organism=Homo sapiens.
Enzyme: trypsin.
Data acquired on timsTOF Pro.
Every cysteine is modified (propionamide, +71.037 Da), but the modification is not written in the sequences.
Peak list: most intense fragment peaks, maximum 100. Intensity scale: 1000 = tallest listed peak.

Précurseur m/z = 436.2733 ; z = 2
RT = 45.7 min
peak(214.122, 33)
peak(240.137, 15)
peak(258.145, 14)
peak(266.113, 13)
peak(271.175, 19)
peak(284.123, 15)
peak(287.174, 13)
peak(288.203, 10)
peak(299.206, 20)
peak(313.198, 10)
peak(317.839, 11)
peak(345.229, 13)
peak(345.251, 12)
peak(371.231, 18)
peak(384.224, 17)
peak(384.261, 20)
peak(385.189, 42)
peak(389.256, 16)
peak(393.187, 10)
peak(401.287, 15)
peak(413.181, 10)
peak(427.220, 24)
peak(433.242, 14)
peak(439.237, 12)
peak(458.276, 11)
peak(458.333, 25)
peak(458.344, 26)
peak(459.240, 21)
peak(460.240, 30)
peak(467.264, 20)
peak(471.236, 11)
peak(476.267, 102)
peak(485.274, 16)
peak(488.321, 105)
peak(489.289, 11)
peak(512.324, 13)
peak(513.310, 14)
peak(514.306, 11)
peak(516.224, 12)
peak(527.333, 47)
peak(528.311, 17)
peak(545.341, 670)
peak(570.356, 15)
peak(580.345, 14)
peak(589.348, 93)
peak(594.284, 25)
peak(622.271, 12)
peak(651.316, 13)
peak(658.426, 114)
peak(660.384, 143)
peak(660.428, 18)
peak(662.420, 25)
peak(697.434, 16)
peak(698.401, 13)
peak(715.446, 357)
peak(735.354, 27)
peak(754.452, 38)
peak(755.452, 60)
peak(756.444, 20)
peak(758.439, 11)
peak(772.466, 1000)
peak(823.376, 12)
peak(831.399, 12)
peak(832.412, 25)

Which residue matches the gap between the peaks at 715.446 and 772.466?
It works out to 57.020, which fits glycine (G) (residue mass 57.021).

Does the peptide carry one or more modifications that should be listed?
The answer is no.

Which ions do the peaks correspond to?
- 288.203: y2 +IR
- 401.287: y3 +I
- 488.321: y4 +S
- 545.341: y5 +G
- 658.426: y6 +L
- 715.446: y7 +G
- 772.466: y8 +G
- 214.122: b3 +VGG
- 384.224: b5 +LG
- 271.175: y2-NH3
- 384.261: y3-NH3
- 527.333: y5-H2O
- 528.311: y5-NH3
- 754.452: y8-H2O
- 240.137: int(LGS-H2O)
- 258.145: int(LGS)
- 371.231: int(LGSI)

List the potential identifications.
VGGLGSIIR
Probability correct: 99%